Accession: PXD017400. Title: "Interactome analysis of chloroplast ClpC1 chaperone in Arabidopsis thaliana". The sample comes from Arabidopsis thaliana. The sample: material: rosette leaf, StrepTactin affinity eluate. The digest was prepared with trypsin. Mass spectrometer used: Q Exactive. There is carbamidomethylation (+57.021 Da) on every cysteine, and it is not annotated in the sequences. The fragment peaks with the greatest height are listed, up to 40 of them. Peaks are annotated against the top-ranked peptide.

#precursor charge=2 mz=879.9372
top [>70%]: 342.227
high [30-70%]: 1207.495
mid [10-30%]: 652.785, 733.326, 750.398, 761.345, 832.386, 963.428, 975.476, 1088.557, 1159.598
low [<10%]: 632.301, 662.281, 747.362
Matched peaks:
  632.301 b7
  761.345 b8
  832.386 b9
  963.428 b10
  1207.495 b12
Possible sequences:
* VGGFAAEEAMEDPIPIL (fairly confident)
Modifications: none; Theoretical neutral mass: 1757.8546 Da; Matched intensity: 38%; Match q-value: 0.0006; Neutral mass: 1757.860 Da